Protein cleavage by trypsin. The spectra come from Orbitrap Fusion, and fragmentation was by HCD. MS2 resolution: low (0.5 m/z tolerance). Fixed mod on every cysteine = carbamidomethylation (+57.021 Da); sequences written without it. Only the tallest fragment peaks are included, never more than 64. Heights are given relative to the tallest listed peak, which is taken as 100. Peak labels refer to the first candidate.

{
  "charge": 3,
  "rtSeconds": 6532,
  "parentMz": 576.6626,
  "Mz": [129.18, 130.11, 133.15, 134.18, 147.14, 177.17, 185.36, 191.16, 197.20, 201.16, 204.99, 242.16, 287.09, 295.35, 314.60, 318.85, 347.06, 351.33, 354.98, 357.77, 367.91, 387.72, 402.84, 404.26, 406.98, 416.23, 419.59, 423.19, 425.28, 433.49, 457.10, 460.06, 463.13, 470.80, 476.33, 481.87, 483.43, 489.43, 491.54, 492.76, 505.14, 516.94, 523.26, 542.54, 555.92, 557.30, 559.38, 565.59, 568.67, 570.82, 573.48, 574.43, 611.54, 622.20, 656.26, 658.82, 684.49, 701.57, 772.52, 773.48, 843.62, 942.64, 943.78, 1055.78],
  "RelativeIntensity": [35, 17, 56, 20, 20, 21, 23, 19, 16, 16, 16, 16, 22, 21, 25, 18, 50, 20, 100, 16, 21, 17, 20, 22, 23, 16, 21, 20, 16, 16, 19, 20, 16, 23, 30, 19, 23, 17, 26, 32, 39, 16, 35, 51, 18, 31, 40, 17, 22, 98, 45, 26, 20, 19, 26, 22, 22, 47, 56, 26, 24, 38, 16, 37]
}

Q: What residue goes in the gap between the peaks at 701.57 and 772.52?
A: The difference is 70.95, which corresponds to alanine (A), residue mass 71.04.

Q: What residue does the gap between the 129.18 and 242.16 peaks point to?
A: The two peaks differ by 112.98; this matches leucine or isoleucine (L/I), residue mass 113.08.

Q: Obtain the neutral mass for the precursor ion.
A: Taking the proton mass 1.00728 off the m/z and then multiplying by 3 gives 1726.966 Da.

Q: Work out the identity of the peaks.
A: [(147.14, "y1"), (573.48, "y5"), (701.57, "y6"), (351.33, "y6++"), (772.52, "y7"), (942.64, "y9"), (1055.78, "y10"), (129.18, "b2"), (242.16, "b3"), (843.62, "b9"), (684.49, "y6-NH3"), (425.28, "b5-H2O"), (557.30, "b6-NH3"), (570.82, "precursor-H2O+++"), (773.48, "y7 13C"), (943.78, "y9 13C")]

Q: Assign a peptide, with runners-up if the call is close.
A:
1. GALSNMVLGLAQLLAEK, firm, 99%